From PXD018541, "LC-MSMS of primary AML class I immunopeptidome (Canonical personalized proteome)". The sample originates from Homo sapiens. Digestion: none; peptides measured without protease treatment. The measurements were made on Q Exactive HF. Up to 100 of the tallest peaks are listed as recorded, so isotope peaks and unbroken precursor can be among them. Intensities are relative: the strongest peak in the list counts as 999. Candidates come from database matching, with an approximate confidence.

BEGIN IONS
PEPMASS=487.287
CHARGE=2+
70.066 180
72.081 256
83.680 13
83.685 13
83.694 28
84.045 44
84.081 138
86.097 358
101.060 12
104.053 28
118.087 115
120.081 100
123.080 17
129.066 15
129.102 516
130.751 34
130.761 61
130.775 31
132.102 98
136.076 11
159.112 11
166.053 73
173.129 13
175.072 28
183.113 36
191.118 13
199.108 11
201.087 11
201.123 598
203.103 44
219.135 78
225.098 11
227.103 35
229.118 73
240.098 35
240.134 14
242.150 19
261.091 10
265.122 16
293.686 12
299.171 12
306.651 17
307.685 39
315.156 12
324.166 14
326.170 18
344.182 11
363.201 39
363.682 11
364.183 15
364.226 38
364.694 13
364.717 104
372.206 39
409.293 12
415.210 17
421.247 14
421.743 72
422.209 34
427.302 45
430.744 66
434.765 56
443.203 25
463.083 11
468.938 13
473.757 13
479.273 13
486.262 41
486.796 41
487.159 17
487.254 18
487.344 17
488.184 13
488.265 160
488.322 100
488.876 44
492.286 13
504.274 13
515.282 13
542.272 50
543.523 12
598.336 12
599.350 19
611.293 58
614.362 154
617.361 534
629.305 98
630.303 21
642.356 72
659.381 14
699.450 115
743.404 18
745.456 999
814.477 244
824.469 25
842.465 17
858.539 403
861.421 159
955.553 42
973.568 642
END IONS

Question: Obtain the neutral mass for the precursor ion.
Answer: 972.559 Da, i.e. (m/z − 1.00728) × 2.

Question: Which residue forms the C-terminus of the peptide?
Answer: It is leucine or isoleucine (L/I).

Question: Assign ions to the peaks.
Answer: 132.102 (y1 +L), 617.361 (y5), 745.456 (y6 +K), 858.539 (y7 +L), 229.118 (b2 +DL), 642.356 (b5 +KER), 743.404 (b6 +T), 372.206 (b6(2+)), 842.465 (b7 +V), 421.743 (b7(2+)), 599.350 (y5-H2O), 364.226 (y6-H2O(2+)), 364.717 (y6-NH3(2+)), 363.201 (b6-H2O(2+)), 824.469 (b7-H2O), 201.123 (a2), 614.362 (a5), 814.477 (a7), 973.568 (precursor), 72.081 (immonium V), 84.045 (immonium E-H2O), 84.081 (immonium K-NH3), 86.097 (immonium L/I)

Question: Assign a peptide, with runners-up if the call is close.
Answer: DLKERTVL
Est. probability: 0.98

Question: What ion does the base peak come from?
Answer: Ion y6 is the peak at m/z 745.456: the last 6 residues (KERTVL), charge 1+.